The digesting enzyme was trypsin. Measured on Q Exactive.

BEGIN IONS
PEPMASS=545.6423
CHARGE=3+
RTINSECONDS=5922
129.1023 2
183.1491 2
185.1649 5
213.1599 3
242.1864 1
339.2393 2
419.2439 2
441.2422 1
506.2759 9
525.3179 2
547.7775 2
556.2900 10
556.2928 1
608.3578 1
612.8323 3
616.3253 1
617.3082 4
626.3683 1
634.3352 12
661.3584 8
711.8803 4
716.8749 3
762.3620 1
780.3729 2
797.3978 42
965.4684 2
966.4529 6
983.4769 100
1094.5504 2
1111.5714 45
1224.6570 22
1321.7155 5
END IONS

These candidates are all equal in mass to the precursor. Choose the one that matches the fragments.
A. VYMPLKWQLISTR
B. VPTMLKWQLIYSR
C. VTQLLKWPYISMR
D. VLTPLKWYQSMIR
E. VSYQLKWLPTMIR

The answer is D.

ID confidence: 99%
Matched peaks:
m/z 983.4769: y(7)
m/z 1111.5714: y(8)
m/z 797.3978: y(6)
m/z 1224.6570: y(9)
m/z 634.3352: y(5)
m/z 556.2900: y(8)++
m/z 506.2759: y(4)
m/z 661.3584: y(10)++
m/z 966.4529: y(7)-NH3
m/z 1321.7155: y(10)
m/z 185.1649: a(2)
m/z 711.8803: y(11)++
m/z 617.3082: y(5)-NH3
m/z 612.8323: y(9)++
m/z 213.1599: b(2)
m/z 1094.5504: y(8)-NH3
m/z 525.3179: int. PLKW
m/z 547.7775: y(8)-NH3++
m/z 780.3729: y(6)-NH3
m/z 965.4684: y(7)-H2O
m/z 339.2393: int. PLK
m/z 419.2439: y(3)
m/z 441.2422: y(10)+++
m/z 616.3253: y(5)-H2O
m/z 242.1864: int. LK